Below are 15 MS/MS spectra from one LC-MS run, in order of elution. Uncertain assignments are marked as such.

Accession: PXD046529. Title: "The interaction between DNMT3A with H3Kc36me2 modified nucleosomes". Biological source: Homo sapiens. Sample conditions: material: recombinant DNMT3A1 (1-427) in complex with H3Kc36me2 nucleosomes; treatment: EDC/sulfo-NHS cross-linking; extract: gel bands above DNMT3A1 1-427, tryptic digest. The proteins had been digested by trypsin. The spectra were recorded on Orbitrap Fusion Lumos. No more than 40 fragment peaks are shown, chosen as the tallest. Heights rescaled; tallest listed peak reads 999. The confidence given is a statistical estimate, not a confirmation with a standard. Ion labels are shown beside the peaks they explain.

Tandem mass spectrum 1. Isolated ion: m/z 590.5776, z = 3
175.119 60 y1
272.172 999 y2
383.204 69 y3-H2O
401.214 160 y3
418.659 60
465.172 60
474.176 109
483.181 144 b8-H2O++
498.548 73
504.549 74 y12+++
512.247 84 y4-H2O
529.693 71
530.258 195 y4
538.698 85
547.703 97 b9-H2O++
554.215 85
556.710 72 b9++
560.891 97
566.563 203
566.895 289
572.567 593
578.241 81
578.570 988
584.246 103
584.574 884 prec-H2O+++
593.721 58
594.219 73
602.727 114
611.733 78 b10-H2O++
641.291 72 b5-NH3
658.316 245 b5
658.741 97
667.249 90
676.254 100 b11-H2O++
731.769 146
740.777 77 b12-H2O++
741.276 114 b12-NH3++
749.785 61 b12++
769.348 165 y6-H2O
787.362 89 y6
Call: EEDRKDGEEQEEPR, carrying an aluminium ion in place of three protons (+23.958 Da) at an undetermined site [0.90]

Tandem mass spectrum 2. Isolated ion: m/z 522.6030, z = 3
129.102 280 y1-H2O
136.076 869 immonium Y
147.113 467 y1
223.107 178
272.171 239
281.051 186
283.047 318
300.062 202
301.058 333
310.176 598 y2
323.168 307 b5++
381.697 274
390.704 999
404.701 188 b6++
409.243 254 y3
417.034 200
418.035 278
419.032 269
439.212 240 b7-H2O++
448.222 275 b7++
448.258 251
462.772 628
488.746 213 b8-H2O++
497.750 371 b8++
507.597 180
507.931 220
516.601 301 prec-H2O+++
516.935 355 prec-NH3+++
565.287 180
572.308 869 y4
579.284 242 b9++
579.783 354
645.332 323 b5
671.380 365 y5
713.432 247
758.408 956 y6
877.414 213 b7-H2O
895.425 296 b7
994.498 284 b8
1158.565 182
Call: SRK(cam)ESYSVYVYK [0.45]; or SRKE(cam)SYSVYVYK [0.15]; or (cam)-SRKESYSVYVYK [0.10]
Localization is not certain.

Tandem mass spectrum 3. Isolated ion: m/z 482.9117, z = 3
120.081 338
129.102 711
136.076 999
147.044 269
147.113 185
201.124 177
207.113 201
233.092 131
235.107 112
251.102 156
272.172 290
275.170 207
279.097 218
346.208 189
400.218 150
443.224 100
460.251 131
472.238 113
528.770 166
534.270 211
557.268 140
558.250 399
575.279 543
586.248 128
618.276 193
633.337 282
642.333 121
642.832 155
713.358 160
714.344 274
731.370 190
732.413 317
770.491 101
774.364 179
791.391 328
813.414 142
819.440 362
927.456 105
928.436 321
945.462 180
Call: unidentified

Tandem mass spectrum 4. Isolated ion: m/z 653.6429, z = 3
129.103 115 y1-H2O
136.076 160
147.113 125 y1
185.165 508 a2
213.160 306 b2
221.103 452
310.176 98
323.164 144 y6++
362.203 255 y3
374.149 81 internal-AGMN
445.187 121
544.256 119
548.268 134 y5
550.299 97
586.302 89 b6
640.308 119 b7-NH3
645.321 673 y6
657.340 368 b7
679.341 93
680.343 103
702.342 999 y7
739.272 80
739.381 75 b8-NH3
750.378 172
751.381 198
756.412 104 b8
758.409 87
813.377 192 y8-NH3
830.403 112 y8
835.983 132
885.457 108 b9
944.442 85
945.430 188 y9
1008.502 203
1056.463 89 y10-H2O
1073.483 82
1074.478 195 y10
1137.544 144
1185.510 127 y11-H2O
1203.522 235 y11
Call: VIAGMNAVEEN(deam)QGPGESQK [0.98]
Theoretical neutral mass: 1957.9051 Da; Intensity explained: 69%

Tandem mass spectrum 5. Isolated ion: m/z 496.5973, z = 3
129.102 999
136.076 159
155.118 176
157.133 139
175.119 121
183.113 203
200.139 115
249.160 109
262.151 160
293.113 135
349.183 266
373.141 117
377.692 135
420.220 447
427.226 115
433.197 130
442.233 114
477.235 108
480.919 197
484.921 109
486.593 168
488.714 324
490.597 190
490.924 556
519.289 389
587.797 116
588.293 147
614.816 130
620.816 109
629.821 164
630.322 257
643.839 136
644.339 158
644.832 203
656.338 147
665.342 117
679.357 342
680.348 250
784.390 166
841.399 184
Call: unknown

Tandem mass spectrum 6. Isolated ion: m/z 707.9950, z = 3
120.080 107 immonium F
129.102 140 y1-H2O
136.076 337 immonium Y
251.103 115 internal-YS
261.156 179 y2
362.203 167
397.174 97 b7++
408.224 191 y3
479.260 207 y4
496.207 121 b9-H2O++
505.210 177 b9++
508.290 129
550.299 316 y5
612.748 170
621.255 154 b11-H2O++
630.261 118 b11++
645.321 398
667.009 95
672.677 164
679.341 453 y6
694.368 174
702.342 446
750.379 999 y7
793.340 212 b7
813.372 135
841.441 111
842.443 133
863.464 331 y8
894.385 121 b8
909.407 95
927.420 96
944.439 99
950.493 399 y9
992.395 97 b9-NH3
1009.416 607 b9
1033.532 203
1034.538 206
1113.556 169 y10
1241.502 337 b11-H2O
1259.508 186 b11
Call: NKHMNAD(-h2o)TDYSIAEAAFNK [0.70]

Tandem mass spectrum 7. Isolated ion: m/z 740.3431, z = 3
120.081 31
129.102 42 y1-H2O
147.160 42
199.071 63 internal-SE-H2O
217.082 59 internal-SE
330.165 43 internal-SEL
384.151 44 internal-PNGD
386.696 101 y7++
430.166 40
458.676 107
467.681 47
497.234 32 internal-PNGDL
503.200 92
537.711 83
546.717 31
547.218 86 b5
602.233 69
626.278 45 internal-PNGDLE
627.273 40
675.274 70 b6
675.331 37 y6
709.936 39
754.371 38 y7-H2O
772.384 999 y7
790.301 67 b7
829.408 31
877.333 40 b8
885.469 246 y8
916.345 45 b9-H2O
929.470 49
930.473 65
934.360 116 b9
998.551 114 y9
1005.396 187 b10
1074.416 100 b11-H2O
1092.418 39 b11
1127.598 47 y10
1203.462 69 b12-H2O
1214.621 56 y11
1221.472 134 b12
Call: (cam)-SPSM(ox)AQDSGASELLPNGDLEK [0.60]

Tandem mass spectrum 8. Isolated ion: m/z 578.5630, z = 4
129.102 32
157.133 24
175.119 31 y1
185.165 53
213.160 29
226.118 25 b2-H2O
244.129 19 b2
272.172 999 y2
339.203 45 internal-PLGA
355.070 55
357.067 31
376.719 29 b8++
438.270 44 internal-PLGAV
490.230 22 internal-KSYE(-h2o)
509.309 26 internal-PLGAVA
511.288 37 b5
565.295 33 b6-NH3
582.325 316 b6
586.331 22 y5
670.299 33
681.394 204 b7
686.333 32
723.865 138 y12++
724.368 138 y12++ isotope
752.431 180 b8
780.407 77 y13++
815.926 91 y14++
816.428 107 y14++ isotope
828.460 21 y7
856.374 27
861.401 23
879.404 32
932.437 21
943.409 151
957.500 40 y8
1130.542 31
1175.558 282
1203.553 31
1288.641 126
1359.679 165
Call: DKPLGAVALKSYE(-h2o)EELAKDPR [0.45]; or DKPLGAVALKS(-h2o)YEEELAKDPR [0.35]
Localization is not certain.

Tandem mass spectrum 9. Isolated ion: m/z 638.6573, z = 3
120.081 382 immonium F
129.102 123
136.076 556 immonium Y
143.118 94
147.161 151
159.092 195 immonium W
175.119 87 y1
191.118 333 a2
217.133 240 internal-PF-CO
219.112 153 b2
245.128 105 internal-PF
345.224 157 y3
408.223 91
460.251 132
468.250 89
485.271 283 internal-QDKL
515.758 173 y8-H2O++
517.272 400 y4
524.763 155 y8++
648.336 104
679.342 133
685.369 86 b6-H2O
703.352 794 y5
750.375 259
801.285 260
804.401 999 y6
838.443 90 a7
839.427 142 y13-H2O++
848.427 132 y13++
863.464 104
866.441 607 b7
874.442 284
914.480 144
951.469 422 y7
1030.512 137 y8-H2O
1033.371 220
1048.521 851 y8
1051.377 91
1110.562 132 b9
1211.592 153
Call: AFQDKLYPFTWD(cam)AVR [0.75]

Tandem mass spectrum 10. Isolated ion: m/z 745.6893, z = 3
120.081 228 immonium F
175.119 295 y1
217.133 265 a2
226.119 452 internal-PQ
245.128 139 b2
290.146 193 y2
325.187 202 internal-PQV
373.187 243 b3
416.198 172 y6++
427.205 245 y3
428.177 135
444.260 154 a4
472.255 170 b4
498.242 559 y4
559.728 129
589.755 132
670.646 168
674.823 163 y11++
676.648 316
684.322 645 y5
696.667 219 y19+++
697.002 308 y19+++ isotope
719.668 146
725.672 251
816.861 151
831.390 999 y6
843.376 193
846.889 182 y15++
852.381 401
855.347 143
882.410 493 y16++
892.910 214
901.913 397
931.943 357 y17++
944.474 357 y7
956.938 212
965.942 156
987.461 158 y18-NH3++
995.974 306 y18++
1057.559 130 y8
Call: FPQVAATGDGPDIIFWAHDR, carrying a sodium ion in place of a proton (+21.982 Da) at an undetermined site [0.90]

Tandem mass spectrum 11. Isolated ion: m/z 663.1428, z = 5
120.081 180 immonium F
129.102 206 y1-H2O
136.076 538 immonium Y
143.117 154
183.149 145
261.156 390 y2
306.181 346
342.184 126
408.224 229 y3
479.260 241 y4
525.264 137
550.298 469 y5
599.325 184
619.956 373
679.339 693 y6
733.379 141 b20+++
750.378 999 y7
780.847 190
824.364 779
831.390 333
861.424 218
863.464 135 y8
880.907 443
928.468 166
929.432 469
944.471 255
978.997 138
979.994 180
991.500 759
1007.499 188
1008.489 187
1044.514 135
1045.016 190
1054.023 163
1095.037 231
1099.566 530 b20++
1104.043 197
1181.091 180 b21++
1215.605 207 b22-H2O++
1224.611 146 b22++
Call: AGLTFLVDLIKNKHMNADTDYSIAEAAFNK picked at isotope +1 [0.90]
Theoretical neutral mass: 3309.6704 Da; Intensity explained: 44%

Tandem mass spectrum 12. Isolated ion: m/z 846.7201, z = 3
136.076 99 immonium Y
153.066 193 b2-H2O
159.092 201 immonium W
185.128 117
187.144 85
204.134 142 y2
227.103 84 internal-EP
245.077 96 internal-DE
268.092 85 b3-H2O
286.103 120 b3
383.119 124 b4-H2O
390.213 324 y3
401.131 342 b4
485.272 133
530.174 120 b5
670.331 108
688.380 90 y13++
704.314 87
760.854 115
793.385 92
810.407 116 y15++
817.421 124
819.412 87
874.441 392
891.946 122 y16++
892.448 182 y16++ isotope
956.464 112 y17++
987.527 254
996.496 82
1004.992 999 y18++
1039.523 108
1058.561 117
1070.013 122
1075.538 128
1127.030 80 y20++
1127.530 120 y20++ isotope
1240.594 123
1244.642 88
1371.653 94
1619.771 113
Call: (ac)-AGDDEPEYEDGRGFGIGELVWGK [0.35]

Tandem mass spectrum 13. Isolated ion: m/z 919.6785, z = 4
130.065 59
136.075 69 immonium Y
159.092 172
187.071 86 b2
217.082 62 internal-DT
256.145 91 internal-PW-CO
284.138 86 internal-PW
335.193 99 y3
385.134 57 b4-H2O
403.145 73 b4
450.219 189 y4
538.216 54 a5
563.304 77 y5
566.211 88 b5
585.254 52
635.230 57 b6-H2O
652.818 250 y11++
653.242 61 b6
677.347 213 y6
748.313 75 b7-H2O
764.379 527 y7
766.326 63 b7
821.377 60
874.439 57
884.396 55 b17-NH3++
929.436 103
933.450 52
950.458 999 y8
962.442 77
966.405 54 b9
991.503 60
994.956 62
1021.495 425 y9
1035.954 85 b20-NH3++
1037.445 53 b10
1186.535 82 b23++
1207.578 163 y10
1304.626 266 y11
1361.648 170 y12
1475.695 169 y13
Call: ADTDYSIAEAAFNKGETAMTINGPWAWSNIDTSK [0.99]
Theoretical neutral mass: 3674.6835 Da; Intensity explained: 86%

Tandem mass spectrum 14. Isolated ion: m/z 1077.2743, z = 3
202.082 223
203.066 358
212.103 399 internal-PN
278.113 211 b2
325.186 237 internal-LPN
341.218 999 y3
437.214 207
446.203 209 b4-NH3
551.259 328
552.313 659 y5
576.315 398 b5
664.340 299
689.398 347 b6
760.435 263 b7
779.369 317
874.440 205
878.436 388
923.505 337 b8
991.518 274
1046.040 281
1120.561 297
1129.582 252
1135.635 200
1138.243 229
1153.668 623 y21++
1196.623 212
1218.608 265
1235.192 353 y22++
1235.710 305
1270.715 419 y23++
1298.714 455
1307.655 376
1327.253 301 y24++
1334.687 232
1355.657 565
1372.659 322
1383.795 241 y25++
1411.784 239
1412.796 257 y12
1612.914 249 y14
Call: YNGKLIAYPIAVEALSLIYN(deam)KDLLPNPPK picked at isotope +1 [0.85]
Theoretical neutral mass: 3227.7846 Da; Intensity explained: 49%

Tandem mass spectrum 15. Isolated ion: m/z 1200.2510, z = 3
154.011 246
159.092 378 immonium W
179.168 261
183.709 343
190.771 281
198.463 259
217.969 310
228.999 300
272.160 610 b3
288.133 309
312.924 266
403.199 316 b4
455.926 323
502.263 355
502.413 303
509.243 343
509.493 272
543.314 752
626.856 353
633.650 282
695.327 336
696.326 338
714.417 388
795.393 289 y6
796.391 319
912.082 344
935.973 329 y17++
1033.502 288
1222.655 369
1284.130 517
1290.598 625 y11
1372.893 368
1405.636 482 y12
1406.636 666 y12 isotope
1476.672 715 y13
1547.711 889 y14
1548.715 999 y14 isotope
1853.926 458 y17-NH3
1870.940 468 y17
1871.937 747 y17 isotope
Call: SALMFNLQEPYFTWPLIAADGGYAFK(cam)YENGK [0.25]; or SALMFNLQEPYFTWPLIAADGGYAFKYE(cam)NGK [0.10]
Localization is not certain.